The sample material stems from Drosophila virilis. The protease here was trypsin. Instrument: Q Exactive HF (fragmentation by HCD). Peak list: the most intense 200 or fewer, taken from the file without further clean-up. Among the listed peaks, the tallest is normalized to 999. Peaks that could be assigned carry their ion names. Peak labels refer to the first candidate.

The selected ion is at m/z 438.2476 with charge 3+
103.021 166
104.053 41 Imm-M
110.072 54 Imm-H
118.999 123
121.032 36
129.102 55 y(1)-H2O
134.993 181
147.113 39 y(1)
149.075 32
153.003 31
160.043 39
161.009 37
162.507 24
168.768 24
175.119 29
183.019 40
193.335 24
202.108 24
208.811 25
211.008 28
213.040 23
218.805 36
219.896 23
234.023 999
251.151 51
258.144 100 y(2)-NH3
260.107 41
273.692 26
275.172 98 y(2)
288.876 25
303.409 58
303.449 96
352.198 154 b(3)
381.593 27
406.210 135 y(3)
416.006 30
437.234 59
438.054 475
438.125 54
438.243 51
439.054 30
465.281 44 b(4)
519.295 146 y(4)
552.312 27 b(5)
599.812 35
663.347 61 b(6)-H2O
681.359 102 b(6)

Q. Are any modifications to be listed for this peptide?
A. The answer is no.

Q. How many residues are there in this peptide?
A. Residue count: 11.

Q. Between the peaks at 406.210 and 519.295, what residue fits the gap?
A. The two peaks differ by 113.085; this matches leucine or isoleucine (L/I), residue mass 113.084.

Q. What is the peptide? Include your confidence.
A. TLHLSEIIMQK - very high, 99%

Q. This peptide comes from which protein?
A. Bystin (Dvir\GJ15606, B4MAT2), residues 126 to 136.